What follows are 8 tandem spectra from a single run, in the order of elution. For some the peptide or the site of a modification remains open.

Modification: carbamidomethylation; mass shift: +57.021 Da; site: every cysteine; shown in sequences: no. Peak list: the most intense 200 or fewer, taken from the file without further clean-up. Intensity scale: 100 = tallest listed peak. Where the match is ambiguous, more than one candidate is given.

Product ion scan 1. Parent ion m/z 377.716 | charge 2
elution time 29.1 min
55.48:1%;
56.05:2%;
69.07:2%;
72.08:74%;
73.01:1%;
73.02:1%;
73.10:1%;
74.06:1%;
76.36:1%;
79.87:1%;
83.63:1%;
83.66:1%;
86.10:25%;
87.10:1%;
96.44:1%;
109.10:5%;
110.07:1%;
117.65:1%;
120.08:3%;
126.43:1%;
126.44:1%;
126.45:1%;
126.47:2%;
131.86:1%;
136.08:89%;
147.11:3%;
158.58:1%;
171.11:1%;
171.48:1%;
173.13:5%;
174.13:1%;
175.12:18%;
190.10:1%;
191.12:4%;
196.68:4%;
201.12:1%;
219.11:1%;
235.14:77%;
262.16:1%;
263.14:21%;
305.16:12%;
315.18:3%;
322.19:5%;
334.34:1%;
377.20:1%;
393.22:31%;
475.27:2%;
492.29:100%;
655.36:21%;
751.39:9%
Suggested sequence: unassigned

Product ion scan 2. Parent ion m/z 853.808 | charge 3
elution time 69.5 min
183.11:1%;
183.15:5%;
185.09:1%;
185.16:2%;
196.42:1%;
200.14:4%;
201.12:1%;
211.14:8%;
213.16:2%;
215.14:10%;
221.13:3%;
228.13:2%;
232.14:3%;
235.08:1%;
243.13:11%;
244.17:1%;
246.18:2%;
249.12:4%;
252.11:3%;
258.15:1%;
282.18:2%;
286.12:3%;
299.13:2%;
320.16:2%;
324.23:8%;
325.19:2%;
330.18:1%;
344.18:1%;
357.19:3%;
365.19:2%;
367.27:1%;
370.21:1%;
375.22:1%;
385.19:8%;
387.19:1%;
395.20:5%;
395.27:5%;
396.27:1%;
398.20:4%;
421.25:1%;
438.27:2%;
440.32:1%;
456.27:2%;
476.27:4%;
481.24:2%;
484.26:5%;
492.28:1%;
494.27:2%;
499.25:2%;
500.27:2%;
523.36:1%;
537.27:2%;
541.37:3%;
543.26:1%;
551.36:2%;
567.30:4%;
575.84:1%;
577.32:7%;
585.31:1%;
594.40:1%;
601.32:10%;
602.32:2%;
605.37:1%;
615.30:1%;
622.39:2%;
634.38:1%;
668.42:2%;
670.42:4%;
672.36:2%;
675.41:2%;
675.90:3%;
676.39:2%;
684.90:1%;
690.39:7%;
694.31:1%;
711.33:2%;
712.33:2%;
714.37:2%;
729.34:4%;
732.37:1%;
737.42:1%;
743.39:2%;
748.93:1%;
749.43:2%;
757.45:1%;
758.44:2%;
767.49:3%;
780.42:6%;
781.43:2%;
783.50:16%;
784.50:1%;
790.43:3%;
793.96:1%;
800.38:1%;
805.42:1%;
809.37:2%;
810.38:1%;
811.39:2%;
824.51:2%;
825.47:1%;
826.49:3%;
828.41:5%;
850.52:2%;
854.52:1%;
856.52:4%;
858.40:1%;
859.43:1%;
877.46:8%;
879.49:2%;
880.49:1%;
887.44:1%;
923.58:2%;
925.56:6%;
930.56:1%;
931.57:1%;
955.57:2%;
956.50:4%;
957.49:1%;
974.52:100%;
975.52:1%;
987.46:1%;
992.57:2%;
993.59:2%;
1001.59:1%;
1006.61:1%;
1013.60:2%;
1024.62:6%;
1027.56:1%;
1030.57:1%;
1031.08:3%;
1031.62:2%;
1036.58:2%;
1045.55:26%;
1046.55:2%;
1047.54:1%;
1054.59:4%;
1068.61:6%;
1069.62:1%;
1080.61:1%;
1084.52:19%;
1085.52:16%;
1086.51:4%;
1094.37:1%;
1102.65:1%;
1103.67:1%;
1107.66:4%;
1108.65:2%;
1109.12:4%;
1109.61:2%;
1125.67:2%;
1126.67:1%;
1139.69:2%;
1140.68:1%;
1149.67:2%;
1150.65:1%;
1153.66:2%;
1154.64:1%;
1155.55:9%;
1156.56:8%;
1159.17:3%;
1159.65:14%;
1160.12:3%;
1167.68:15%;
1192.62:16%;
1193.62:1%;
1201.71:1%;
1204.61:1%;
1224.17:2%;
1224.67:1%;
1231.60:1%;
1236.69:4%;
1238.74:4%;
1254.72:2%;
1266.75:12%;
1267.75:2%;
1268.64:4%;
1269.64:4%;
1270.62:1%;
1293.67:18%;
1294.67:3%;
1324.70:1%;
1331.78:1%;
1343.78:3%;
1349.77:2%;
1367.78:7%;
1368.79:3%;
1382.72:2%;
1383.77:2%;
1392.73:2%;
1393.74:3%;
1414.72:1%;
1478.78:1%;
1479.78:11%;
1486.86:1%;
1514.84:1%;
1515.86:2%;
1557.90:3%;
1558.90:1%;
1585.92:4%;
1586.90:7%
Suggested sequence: no peptide assigned
Part of the spectrum fits: NLPLLAPEDAAPLDEK (2+), giving b2 = 228.13, b3 = 325.19, b4 = 438.27, b5 = 551.36, y5 = 601.32, b6 = 622.39, y7 = 743.39, y9 = 987.46, y10 = 1084.52, y11 = 1155.55, y12 = 1268.64, y14 = 1478.78

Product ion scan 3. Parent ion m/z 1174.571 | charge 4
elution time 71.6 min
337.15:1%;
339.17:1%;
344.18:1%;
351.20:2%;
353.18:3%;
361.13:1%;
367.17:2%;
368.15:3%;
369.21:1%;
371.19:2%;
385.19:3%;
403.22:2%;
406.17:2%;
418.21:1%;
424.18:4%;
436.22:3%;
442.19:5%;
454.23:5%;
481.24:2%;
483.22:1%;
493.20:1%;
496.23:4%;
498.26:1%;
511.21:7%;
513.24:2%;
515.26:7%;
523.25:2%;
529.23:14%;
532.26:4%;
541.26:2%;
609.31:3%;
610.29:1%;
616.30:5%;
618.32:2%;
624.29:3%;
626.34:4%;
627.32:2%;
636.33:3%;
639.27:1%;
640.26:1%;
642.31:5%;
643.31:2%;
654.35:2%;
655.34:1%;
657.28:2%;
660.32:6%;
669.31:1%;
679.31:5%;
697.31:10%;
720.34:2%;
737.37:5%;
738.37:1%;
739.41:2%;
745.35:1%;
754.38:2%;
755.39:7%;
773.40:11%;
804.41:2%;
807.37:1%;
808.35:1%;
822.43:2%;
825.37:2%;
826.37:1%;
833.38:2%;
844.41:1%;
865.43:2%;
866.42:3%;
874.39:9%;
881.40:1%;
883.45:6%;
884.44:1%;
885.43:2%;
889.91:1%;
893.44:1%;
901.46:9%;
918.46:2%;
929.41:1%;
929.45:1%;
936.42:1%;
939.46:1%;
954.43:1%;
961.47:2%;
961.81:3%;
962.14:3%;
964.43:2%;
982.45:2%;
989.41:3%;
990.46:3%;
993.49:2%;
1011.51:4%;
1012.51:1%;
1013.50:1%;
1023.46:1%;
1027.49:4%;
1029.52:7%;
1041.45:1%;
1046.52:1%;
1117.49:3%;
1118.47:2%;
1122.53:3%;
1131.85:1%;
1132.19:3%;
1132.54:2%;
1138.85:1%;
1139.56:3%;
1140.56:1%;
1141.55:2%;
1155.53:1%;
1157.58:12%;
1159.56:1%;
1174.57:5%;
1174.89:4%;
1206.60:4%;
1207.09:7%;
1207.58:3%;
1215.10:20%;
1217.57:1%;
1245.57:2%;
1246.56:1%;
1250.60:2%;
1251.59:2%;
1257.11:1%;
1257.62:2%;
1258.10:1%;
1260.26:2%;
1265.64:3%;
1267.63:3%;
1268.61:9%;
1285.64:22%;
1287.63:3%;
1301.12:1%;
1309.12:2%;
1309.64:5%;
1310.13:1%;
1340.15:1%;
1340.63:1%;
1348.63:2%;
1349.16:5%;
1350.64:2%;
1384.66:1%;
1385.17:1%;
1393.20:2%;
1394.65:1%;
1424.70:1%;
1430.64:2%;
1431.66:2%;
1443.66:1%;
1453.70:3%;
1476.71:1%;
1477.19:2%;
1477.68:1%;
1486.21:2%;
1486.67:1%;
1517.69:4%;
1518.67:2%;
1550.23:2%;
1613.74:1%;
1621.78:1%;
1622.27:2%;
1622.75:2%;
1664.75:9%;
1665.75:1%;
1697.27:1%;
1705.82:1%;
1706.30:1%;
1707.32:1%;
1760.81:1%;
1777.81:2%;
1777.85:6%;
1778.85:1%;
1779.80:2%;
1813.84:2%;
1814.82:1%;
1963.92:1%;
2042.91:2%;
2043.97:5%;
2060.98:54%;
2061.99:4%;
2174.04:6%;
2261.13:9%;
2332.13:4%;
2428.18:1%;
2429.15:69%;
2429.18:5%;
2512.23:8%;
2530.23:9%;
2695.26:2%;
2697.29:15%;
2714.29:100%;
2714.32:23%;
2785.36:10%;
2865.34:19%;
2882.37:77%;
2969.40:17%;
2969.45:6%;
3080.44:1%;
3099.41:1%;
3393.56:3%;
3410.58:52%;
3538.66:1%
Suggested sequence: unknown

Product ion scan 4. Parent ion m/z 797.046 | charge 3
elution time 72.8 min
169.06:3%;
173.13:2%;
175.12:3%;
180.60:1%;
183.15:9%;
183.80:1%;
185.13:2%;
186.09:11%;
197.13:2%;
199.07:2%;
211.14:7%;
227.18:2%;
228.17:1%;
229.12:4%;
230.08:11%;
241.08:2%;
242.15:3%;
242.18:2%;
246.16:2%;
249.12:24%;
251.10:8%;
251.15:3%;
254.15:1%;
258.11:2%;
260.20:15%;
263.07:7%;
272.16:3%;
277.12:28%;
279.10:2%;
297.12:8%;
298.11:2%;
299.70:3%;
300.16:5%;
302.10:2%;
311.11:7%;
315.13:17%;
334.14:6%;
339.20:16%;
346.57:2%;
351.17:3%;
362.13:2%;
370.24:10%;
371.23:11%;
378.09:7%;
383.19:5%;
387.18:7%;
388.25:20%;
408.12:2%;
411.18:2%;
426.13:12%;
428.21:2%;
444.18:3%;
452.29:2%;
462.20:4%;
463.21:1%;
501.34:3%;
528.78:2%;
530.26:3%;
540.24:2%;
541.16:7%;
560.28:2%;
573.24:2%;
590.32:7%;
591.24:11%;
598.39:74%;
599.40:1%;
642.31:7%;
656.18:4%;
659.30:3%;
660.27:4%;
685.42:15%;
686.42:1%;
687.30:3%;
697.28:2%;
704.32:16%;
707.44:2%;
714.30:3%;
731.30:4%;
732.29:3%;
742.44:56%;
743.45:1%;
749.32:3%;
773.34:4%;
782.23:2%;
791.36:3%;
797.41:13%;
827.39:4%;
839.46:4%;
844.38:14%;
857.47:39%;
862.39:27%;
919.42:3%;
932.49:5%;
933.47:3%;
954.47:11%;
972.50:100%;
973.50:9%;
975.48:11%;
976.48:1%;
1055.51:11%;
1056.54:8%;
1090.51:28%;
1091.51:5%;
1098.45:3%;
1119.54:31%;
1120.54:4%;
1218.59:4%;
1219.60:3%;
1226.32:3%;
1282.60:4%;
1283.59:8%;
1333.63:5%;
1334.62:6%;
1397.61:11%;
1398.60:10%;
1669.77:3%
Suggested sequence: no reliable match

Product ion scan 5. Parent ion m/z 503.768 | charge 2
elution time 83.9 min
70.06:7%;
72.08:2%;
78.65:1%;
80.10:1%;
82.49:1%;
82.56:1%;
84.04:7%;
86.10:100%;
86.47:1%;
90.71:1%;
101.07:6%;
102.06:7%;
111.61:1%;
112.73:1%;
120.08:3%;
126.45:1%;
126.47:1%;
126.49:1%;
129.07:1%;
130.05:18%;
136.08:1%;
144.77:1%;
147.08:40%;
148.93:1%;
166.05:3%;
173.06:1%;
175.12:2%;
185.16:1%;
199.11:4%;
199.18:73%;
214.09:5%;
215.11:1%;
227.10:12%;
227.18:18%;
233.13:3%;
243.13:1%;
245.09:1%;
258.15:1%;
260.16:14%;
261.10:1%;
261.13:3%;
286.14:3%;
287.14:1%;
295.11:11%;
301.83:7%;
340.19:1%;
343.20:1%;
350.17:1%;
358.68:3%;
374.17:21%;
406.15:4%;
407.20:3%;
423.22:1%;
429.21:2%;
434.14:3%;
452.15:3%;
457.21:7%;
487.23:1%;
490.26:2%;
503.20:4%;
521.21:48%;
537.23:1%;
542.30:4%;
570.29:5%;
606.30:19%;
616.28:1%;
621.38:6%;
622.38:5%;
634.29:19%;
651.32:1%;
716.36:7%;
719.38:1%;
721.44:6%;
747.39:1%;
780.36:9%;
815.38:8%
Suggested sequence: unassigned

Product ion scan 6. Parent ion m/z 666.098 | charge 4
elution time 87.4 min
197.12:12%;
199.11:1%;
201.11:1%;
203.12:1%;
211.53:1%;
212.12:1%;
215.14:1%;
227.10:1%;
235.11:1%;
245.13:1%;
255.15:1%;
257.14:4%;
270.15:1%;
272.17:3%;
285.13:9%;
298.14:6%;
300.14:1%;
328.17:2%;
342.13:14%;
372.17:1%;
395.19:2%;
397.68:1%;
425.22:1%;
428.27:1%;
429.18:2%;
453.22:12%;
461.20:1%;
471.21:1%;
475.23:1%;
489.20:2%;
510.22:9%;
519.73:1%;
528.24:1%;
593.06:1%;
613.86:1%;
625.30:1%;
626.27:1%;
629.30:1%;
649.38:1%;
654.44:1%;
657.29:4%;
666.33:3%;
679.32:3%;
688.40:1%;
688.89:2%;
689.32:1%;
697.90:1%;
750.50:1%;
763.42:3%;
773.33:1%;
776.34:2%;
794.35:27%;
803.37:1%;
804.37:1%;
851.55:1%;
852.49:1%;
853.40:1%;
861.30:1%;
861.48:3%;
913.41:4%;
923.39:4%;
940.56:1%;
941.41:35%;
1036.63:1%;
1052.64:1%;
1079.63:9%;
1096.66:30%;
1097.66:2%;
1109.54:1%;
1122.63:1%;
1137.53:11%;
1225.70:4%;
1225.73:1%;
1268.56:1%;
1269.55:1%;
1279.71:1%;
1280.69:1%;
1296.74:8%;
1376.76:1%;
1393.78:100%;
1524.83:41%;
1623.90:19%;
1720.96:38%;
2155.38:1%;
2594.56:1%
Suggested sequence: no peptide assigned

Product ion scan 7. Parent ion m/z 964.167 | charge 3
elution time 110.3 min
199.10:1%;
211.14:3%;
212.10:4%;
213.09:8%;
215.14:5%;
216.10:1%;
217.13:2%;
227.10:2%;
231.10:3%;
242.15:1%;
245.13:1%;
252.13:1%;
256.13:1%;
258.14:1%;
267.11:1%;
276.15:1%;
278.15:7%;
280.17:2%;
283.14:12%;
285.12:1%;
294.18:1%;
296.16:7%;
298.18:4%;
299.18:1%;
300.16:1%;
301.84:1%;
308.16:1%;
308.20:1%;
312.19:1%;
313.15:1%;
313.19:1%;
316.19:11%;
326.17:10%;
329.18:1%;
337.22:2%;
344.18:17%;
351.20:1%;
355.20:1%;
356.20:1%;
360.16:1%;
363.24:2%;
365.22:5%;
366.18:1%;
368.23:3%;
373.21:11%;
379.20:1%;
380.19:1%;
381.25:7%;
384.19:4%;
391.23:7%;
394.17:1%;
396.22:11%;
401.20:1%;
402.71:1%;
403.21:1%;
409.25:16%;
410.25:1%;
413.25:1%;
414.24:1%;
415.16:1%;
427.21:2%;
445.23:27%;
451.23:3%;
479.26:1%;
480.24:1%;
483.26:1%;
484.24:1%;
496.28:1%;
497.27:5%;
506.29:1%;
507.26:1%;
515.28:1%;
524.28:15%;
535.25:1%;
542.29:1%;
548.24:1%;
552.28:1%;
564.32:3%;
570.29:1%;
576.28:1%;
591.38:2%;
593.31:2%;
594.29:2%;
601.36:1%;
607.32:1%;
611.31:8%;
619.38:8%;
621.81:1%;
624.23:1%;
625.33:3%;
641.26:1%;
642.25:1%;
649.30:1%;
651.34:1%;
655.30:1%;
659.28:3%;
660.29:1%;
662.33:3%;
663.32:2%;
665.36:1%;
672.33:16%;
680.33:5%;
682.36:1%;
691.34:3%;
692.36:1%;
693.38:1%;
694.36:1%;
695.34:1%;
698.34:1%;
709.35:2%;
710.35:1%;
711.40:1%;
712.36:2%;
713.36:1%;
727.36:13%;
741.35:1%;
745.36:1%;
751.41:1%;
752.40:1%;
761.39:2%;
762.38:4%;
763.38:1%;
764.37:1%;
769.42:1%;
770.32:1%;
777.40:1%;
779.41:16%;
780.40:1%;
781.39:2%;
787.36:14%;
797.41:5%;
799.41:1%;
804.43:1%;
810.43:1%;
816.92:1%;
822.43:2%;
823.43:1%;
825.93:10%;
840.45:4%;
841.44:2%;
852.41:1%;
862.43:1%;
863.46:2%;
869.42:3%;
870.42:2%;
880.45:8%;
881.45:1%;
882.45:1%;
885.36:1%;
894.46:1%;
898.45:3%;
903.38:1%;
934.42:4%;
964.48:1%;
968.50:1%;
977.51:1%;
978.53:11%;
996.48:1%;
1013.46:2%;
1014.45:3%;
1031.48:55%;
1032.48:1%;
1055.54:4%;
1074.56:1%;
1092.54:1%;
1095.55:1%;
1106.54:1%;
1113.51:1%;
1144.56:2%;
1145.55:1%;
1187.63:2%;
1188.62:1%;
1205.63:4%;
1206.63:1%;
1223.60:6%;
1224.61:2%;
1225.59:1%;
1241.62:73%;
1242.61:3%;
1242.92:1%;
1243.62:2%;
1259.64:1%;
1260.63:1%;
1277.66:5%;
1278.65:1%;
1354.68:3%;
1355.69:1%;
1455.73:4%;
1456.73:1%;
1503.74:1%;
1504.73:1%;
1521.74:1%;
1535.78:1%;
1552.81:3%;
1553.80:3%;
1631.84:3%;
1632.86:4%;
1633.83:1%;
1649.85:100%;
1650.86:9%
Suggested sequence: not identified

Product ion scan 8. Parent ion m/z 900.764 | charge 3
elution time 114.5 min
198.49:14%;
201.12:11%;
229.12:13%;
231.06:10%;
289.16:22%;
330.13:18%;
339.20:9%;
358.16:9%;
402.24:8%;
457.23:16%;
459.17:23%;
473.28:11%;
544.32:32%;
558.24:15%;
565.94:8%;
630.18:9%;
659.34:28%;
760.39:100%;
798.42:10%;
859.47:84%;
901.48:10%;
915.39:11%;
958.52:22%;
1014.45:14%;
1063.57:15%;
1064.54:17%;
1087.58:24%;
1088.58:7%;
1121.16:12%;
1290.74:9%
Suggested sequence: no confident match

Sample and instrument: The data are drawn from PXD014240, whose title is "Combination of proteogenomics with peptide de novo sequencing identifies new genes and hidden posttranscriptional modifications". The sample under study is from Sordaria macrospora. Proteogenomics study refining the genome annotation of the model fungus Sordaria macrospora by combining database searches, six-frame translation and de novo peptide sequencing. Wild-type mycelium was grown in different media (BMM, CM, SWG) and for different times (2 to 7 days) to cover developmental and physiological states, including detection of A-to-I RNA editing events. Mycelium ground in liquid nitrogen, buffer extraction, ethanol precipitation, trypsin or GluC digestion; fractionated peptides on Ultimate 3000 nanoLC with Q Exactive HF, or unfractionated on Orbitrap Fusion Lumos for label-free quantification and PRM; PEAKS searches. The peptides come from proteins digested with trypsin.